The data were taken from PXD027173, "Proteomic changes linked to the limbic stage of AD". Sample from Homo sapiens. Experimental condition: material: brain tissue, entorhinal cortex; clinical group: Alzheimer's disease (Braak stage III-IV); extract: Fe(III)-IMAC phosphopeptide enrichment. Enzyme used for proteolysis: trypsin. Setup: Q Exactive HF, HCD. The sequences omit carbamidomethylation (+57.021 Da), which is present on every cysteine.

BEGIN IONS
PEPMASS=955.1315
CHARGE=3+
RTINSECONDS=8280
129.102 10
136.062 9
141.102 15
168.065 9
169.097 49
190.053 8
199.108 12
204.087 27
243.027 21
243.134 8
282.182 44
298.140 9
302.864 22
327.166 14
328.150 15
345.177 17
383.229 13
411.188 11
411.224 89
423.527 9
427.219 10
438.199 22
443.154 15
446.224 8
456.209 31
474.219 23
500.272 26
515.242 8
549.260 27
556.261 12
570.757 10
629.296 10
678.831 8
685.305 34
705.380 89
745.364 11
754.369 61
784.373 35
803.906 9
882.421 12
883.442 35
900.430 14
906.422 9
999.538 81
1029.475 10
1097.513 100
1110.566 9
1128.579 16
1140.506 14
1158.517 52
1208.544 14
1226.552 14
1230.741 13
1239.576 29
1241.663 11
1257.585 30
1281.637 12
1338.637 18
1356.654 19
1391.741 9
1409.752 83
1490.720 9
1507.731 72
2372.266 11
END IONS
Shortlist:
* AATTEPTEVEEVVPALEPTETLLS[Phospho]EK: fairly confident, 85%
Mods: phosphorylation on S24 | Precursor error: +1.8 ppm | Share of listed intensity explained: 78% | Precursor neutral mass: 2862.373 Da | Order not shown by the fragments: A1-T4, P6-V9, P14-L16, P18-L23, S24-K26
Annotation: 129.102 = y1-H2O | 141.102 = internal-PA-CO | 169.097 = internal-PA | 199.108 = internal-PT | 243.134 = internal-LE | 282.182 = internal-PAL | 327.166 = b4-H2O | 328.150 = internal-TEP | 345.177 = b4 | 411.224 = internal-PALE | 427.219 = internal-PTEV | 443.154 = y3 | 446.224 = a5 | 456.209 = b5-H2O | 474.219 = b5 | 500.272 = y9-H3PO4++ | 549.260 = y9++ | 556.261 = internal-PTEVE | 685.305 = internal-PTEVEE | 705.380 = y13-H3PO4++ | 745.364 = y13-H2O++ | 754.369 = y13++ | 803.906 = y14++ | 882.421 = b9-H2O | 900.430 = b9 | 999.538 = y9-H3PO4 | 1029.475 = b10 | 1097.513 = y9 | 1128.579 = y10-H3PO4 | 1140.506 = b11-H2O | 1158.517 = b11 | 1208.544 = y10-H2O | 1226.552 = y10 | 1239.576 = b12-H2O | 1241.663 = y11-H3PO4 | 1257.585 = b12 | 1338.637 = b13-H2O | 1356.654 = b13 | 1409.752 = y13-H3PO4 | 1507.731 = y13